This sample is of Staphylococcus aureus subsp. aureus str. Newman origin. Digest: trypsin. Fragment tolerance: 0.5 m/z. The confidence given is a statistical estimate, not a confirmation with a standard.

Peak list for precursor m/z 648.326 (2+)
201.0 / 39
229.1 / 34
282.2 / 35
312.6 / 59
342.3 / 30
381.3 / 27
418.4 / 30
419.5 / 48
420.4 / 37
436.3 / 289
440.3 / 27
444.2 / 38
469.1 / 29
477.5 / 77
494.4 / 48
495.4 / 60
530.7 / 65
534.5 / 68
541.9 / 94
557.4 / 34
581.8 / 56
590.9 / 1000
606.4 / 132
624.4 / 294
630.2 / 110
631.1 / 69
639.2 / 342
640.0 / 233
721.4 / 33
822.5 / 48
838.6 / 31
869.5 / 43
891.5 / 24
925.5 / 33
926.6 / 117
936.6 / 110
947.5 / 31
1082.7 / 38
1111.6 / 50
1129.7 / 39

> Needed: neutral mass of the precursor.
Take the m/z, subtract 1.00728, multiply what remains by 2, and you get 1294.637 Da.

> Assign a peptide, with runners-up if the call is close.
DLINTDEGSR(+10)R(+10)
How sure: secure, 99%

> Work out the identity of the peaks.
  590.9 y10 2+
  639.2 precursor-H2O 2+
  624.4 y5
  606.4 y5-H2O
  936.6 y8-H2O
  477.5 y4-H2O
  534.5 y9 2+
  495.4 y4
  1111.6 b10
  822.5 y7-H2O
  557.4 b5
  229.1 b2
  721.4 y6-H2O
  342.3 b3

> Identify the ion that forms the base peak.
The ion observed at m/z 590.9 is y10 2+. It represents the last 10 residues (LINTDEGSRR), charge 2+.

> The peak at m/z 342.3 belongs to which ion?
That's b3 at m/z 342.3, in other words the first 3 residues (DLI), charge 1+.